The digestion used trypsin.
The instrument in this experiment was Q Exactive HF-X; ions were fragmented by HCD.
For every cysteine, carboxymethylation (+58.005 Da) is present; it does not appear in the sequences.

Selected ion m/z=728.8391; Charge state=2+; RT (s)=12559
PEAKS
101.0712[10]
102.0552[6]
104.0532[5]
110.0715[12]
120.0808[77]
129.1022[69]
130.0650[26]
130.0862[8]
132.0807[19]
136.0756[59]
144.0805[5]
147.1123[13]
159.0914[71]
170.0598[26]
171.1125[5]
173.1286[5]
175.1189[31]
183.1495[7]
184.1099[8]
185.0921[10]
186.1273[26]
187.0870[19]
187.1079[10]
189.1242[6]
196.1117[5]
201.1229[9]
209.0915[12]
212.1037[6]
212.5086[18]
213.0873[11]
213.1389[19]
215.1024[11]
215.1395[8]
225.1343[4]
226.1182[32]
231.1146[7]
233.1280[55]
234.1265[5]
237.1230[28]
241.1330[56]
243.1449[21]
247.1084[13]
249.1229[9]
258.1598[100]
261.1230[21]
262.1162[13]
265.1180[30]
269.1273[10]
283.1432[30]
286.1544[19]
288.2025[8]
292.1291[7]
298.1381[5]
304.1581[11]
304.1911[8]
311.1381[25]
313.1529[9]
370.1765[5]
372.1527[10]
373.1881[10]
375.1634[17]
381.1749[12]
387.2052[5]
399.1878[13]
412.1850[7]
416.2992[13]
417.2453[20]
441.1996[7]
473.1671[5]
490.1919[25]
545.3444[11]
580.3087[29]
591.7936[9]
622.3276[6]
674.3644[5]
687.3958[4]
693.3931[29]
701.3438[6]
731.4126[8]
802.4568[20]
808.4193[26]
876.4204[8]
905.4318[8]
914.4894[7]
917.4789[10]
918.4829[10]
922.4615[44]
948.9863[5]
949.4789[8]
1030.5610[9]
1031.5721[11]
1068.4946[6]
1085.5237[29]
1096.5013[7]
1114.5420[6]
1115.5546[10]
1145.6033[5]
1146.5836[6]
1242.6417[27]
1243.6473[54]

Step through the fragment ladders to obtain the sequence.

The precursor is at m/z 728.8391, its charge is 2+, and its neutral mass is 1455.664 Da.

We read the y series from the C-terminus, starting from water plus a proton (19.018):
y1 175.1189: +156.1011 = R
y2 304.1581: +129.0392 = E
y3 417.2453: +113.0872 = L/I
y4 580.3087: +163.0634 = Y
y5 693.3931: +113.0844 = L/I
y6 808.4193: +115.0262 = D
y7 922.4615: +114.0422 = N
y8 1085.5237: +163.0622 = Y
Final y -> MH+: 371.15 = an unassigned stretch

Sequence with mass gaps: <371.15>YNDLYLER. I and L are not distinguished.

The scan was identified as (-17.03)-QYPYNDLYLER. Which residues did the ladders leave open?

- (-17.03)-QYP: calculated 371.148, observed 371.15
The peptide's calculated mass is 1455.667 Da.

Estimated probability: 0.99
Marked peaks: 175.12 = y(1) | 304.16 = y(2) | 417.25 = y(3) | 580.31 = y(4) | 693.39 = y(5) | 808.42 = y(6) | 922.46 = y(7) | 1085.52 = y(8) | 591.79 = y(9)^2+ | 372.15 = b(3) | 286.15 = y(2)-18 | 905.43 = y(7)-17 | 1068.49 = y(8)-17 | 247.11 = a(2) | 101.07 = immonium Q | 102.06 = immonium E | 136.08 = immonium Y